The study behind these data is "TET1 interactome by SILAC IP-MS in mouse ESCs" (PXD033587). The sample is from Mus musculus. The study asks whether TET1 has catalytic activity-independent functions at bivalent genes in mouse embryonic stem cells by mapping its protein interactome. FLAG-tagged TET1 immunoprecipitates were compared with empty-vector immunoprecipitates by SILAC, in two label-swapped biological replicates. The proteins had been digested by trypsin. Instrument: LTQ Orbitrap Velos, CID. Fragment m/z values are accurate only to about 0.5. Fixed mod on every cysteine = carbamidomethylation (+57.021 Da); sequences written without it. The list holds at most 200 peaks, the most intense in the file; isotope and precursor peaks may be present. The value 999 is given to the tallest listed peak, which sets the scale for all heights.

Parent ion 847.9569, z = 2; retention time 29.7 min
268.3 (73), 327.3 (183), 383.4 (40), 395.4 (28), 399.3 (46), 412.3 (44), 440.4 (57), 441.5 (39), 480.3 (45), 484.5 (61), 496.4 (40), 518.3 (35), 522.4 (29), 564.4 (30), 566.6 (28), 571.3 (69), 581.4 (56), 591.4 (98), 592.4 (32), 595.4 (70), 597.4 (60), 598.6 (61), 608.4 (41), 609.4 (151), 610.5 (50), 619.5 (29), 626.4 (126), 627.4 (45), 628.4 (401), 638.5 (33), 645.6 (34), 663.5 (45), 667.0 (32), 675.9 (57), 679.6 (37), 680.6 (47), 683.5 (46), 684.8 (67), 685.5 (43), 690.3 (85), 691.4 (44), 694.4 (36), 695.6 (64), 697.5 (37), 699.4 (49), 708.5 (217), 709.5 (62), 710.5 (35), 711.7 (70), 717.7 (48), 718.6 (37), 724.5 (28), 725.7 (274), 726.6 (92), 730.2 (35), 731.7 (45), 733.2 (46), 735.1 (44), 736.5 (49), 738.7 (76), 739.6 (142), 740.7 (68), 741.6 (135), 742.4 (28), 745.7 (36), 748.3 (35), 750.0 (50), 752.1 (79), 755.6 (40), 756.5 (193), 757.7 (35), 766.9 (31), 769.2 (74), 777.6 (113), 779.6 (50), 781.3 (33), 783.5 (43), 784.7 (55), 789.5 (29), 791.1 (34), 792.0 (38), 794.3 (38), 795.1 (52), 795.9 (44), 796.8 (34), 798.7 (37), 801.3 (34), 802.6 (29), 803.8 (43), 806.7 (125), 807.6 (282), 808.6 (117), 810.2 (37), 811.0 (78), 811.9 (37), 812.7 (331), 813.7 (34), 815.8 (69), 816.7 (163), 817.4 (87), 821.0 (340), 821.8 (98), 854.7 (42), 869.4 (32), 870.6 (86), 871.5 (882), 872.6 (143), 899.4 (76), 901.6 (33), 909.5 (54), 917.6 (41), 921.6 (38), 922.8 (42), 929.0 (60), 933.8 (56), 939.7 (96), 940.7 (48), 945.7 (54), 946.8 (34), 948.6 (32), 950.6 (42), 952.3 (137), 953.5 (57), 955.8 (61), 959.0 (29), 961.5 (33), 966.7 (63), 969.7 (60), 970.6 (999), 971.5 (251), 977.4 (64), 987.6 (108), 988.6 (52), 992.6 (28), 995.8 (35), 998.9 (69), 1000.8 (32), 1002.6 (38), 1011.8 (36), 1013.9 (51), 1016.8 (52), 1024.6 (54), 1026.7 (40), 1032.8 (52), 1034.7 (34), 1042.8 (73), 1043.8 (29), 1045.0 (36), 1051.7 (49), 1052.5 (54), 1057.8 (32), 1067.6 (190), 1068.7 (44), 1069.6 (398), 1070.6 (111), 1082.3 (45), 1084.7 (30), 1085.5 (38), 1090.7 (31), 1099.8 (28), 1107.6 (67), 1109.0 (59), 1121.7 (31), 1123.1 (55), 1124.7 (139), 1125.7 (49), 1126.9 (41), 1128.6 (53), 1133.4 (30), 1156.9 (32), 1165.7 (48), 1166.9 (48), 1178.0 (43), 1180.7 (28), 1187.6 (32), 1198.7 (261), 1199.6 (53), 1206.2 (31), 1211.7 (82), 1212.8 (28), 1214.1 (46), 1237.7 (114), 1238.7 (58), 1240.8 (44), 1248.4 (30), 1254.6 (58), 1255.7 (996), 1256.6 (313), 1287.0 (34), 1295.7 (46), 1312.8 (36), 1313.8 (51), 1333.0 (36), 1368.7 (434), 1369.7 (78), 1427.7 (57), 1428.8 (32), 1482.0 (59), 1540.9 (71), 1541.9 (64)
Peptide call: VNIIGEVVDQGSTDLK[Label:13C(6)15N(2)]
Probability: 0.99
Modifications: a heavy SILAC label on K16 | Formula: C66[13C]6H123N17[15N]2O27 | Monoisotopic mass: 1693.8978 Da | Observed mass: 1693.899 Da | Stretches of unproven order: V1-N2
Peak identities: y2 (268.3), b3 (327.3), y3 (383.4), a4 (412.3), b4 (440.4), y4 (484.5), y5 (571.3), b6-18 (608.4), b6-17 (609.4), b6-17+i (610.5), b6 (626.4), b6+i (627.4), y6 (628.4), a7 (697.5), b7-17 (708.5), b7-17+i (709.5), b7 (725.7), b7+i (726.6), y14^2 (741.6), y7 (756.5), y7+i (757.7), b8-17 (807.6), b8-17+i (808.6), y8 (871.5), y8+i (872.6), b9 (939.7), b9+i (940.7), y9 (970.6), y9+i (971.5), b10 (1067.6), b10+i (1068.7), y10 (1069.6), y10+i (1070.6), b11-17 (1107.6), b11 (1124.7), b11+i (1125.7), y11 (1198.7), y11+i (1199.6), b12 (1211.7), b12+i (1212.8), y12-18 (1237.7), y12 (1255.7), y12+i (1256.6), b13-17 (1295.7), b13 (1312.8), y13 (1368.7), y13+i (1369.7), b14 (1427.7), b14+i (1428.8), b15 (1540.9), b15+i (1541.9)